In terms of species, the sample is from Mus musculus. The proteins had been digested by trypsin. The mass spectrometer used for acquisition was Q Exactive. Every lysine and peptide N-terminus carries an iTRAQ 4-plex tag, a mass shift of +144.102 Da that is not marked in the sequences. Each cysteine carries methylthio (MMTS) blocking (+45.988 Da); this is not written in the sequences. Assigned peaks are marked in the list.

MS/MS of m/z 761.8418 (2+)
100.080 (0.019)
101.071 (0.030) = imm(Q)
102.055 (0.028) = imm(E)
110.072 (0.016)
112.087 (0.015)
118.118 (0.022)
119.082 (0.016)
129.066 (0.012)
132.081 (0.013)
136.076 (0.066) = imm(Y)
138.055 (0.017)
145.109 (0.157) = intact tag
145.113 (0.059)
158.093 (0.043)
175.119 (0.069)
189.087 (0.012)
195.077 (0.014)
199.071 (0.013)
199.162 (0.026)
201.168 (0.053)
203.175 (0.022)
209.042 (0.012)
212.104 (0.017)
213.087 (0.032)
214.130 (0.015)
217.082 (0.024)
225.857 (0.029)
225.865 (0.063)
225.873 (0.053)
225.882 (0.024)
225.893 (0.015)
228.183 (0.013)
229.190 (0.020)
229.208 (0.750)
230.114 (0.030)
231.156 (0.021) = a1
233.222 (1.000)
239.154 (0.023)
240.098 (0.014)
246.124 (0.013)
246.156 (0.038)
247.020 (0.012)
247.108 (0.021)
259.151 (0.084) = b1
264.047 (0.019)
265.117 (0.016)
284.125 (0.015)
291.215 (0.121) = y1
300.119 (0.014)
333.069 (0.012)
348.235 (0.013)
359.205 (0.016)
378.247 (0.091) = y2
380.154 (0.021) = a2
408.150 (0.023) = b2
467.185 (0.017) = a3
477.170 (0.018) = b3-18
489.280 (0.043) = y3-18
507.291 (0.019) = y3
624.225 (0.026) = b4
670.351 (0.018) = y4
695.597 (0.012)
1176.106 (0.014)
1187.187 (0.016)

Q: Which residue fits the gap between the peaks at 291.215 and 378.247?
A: The residue mass of serine (S) is 87.032, which matches the gap of 87.032.

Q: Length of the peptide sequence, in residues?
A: Number of residues: 10.

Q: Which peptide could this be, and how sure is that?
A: NCSETQYESK [0.99]

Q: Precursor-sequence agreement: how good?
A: Theoretical m/z 761.8414; mass error +0.5 ppm.

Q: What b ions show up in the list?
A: b1, b2 and b4.

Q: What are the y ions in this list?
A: y1, y2, y3 and y4.